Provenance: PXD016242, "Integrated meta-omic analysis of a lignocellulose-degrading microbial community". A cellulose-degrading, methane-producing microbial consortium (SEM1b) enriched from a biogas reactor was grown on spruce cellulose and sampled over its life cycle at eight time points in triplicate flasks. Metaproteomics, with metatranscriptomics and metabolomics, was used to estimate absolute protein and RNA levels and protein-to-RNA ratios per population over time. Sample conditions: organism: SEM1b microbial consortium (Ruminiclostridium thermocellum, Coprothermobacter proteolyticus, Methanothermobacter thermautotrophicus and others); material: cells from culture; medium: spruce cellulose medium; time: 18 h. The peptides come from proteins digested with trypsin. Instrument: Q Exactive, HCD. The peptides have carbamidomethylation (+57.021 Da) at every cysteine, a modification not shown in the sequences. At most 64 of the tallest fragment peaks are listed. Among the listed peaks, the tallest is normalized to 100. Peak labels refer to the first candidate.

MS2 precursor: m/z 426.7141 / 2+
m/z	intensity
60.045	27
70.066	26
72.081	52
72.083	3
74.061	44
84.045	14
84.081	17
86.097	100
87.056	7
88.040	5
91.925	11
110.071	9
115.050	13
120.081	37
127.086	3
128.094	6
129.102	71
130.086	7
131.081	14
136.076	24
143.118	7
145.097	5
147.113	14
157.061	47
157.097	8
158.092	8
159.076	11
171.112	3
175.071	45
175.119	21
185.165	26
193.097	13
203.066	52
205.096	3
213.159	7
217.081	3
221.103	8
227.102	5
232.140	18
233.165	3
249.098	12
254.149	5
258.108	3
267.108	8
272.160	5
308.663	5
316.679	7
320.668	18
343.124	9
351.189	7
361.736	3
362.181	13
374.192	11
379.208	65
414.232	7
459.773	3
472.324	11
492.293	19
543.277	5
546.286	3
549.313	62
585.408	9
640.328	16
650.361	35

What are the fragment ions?
86.097 immonium L/I
379.208 y(3)
549.313 y(5)
203.066 b(2)
175.071 a(2)
74.061 immonium T
120.081 immonium F
650.361 y(6)
60.045 a(1)
175.119 y(1)
492.293 y(4)
232.140 y(2)
131.081 internal TG-28
362.181 y(3)-17
159.076 internal TG
374.192 y(7)-18^2
343.124 b(4)-18
158.092 y(1)-17
143.118 internal GL-28
316.679 y(6)-18^2
272.160 internal TGL
88.040 immonium D
254.149 internal TGL-18
171.112 internal GL
205.096 internal FG
217.081 internal DT

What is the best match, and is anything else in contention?
SDTGLFGR (very strong)

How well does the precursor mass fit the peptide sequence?
The theoretical value, m/z 426.7141, yields a relative error of -0.1 ppm.

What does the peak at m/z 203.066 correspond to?
m/z 203.066 is b(2): the first 2 residues (SD), charge 1+.

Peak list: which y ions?
y1, y2, y3, y4, y5 and y6.

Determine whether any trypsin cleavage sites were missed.
None present.